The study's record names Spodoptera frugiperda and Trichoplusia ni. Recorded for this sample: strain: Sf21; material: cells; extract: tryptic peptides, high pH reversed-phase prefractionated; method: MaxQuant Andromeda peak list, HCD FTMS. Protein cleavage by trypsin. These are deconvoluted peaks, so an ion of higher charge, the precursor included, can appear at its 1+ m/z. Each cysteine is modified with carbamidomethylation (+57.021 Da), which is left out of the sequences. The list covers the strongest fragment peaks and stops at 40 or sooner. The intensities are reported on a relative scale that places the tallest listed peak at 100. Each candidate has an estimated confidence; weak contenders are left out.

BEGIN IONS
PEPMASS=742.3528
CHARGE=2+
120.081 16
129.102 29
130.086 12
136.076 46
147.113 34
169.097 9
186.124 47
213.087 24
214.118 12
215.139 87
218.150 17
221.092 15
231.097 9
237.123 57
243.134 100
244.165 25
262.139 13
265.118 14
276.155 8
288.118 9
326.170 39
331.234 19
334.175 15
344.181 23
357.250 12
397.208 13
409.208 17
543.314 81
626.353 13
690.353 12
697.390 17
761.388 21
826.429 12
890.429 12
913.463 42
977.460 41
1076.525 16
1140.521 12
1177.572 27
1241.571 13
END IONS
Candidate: IETYSEAM[+15.9949]PDLAK
Est. probability: 99%
Calculated mass: 1482.6912 Da | Intensity explained: 82% | Bond coverage: 10 of 12 | Precursor neutral mass: 1482.691 Da
Labelled peaks:
* 129.102 = y1-H2O
* 130.086 = y1-NH3
* 136.076 = Y immonium
* 147.113 = y1
* 213.087 = internal-PD
* 215.139 = a2
* 218.150 = y2
* 231.097 = internal-ET
* 237.123 = internal-TY-CO
* 243.134 = b2
* 265.118 = internal-TY
* 288.118 = internal-SEA
* 326.170 = b3-H2O
* 331.234 = y3
* 344.181 = b3
* 397.208 = internal-PDLA
* 543.314 = y5
* 626.353 = y6-CH4SO
* 690.353 = y6
* 697.390 = y7-CH4SO
* 761.388 = y7
* 826.429 = y8-CH4SO
* 890.429 = y8
* 913.463 = y9-CH4SO
* 977.460 = y9
* 1076.525 = y10-CH4SO
* 1140.521 = y10
* 1177.572 = y11-CH4SO
* 1241.571 = y11